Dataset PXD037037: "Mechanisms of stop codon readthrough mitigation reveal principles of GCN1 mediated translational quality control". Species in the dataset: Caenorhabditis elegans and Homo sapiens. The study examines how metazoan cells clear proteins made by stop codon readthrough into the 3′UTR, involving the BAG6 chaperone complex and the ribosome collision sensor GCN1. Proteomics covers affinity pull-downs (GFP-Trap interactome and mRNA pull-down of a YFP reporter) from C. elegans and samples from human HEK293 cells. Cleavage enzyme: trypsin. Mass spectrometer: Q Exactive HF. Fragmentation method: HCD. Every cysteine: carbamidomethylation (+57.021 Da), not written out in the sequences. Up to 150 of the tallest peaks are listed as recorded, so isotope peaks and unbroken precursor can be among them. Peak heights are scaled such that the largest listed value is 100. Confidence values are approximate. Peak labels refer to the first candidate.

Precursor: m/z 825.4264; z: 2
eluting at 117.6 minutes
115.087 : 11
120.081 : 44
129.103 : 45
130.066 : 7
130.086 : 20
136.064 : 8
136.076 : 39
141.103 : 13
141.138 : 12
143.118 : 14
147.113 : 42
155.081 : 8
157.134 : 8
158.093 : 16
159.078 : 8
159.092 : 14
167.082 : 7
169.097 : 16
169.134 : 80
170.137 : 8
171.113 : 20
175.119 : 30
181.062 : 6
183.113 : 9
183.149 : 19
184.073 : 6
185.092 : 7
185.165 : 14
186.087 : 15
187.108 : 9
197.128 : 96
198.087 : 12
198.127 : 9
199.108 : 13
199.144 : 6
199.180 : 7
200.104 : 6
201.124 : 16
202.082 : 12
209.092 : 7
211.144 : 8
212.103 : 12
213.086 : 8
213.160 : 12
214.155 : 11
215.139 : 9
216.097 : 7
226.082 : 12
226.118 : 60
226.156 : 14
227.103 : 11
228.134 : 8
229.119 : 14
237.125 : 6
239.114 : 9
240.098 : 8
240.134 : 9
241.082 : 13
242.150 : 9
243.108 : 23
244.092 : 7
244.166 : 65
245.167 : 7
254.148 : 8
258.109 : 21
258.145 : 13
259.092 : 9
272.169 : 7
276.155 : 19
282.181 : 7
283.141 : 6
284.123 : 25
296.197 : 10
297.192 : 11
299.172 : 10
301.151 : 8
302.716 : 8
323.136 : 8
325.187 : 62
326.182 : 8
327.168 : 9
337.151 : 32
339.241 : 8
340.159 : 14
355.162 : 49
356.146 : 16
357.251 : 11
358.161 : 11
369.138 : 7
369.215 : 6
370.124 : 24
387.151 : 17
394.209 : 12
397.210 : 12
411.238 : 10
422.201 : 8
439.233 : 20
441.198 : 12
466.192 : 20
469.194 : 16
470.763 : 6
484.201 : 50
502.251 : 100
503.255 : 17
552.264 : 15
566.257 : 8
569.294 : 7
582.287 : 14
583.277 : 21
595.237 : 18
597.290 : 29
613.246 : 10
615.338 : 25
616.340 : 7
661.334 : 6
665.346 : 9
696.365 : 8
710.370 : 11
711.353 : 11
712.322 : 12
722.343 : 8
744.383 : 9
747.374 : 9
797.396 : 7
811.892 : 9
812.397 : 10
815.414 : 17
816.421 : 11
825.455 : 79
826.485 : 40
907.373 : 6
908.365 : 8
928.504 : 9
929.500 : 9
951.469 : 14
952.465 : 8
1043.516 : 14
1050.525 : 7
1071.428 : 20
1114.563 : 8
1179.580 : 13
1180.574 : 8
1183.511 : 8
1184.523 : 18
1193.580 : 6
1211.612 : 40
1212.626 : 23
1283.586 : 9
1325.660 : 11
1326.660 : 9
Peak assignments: y1-H2O at 129.103, y1-NH3 at 130.086, y1 at 147.113, a2 at 169.134, a2 13C at 170.137, b2 at 197.128, y2-H2O at 258.145, y2 at 276.155, NPA internal at 283.141, PAD internal at 284.123, a3 at 297.192, b3 at 325.187, QNP internal at 340.159, PEE internal at 356.146, PADL internal at 397.210, a4 at 411.238, b4-NH3 at 422.201, b4 at 439.233, y4 at 502.251, y4 13C at 503.255, PADLAE internal at 597.290, y5 at 615.338, y5 13C at 616.340, b7 at 722.343, y6 at 744.383, y7 at 815.414, y7 13C at 816.421, y8 at 928.504, y8 13C at 929.500, y9 at 1043.516, y10 at 1114.563, y11 at 1211.612, y12 at 1325.660, y12 13C at 1326.660
ID: (+26)-VAQNPADLAELPEEK
Conf.: 0.90
Other candidates: none
Calculated mass: 1648.8308 Da
Error: +4.5 ppm
Matched intensity: 34%
Backbone bonds with an ion: 12 of 14
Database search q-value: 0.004
From protein: Protein unc-87 (unc-87, P37806)
Protein positions: 316-330
Neutral mass: 1648.838 Da
Order not shown by the fragments: V1-A2, P12-E13